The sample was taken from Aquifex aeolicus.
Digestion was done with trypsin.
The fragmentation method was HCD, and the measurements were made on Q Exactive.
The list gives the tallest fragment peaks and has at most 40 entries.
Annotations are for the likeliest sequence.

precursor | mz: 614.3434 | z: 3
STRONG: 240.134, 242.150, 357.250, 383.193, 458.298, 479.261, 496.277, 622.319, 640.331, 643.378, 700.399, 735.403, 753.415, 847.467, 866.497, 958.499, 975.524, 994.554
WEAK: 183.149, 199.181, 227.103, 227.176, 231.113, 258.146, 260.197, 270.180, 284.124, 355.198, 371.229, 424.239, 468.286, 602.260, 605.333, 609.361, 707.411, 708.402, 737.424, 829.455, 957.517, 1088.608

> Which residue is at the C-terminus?
Lysine (K)

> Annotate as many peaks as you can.
260.197 [y2] | 357.250 [y3] | 458.298 [y4] | 643.378 [y6] | 700.399 [y7] | 847.467 [y8] | 424.239 [y8^2] | 975.524 [y9] | 1088.608 [y10] | 496.277 [y14^3] | 258.146 [b2] | 355.198 [b3] | 640.331 [b6] | 753.415 [b7] | 866.497 [b8] | 994.554 [b9] | 829.455 [y8-H2O] | 957.517 [y9-H2O] | 958.499 [y9-NH3] | 479.261 [y9-H2O^2] | 240.134 [b2-H2O] | 622.319 [b6-H2O] | 735.403 [b7-H2O] | 199.181 [int(IL-CO)] | 227.103 [int(PE)] | 227.176 [int(IL)] | 242.150 [int(LQ)] | 270.180 [int(GVI)] | 284.124 [int(PEG)] | 383.193 [int(PEGV)] | 609.361 [int(PEGVIL)]

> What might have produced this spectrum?
EKPEGVILQFGGQTPLK, probability 99%